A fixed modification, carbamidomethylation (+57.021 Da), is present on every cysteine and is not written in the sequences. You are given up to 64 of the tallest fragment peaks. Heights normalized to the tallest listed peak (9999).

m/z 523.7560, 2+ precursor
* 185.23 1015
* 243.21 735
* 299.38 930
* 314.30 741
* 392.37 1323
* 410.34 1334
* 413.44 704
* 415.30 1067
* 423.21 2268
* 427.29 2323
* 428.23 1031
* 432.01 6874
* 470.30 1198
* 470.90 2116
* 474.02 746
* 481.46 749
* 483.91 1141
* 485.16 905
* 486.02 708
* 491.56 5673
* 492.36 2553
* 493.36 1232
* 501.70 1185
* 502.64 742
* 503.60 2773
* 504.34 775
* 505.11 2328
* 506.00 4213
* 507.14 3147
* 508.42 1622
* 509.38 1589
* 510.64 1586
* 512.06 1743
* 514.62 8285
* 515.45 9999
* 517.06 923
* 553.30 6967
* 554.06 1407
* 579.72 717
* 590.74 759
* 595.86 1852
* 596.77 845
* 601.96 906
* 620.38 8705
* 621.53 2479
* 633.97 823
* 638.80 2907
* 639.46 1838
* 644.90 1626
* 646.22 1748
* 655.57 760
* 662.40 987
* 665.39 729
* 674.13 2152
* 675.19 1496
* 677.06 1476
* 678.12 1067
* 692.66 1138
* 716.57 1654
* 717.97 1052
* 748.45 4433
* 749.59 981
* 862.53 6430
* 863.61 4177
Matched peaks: 392.37 [y3 +CGR], 620.38 [y5 +VE], 748.45 [y7 +GA], 862.53 [y8 +N], 432.01 [y8 2+], 185.23 [b2 +AI], 299.38 [b3 +N], 427.29 [b5 +GA], 655.57 [b7 +VE], 504.34 [y4-NH3], 410.34 [b5-NH3], 508.42 [b6-H2O], 514.62 [p-H2O 2+], 621.53 [y5 isotope], 749.59 [y7 isotope], 863.61 [y8 isotope]
Leading candidate: AINGAVECGR, 90%
Modified residues: only the fixed ones
Theoretical neutral mass: 1045.4975 Da
Protein's organism: Selaginella moellendorffii
Precursor neutral mass: 1045.497 Da
Order taken from the database: A1-I2, G4-A5, V6-E7, C8-R10

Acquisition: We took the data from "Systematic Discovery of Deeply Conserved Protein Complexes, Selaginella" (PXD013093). In terms of species, the sample is from Selaginella moellendorffii. Experimental condition: run type: fraction series; material: green tissue; extract: native protein extract, size exclusion chromatography; fraction: SEC fraction 33. Digestion of the proteins employed trypsin. Instrument used: Orbitrap Fusion Lumos. Fragment m/z values are accurate only to about 0.5.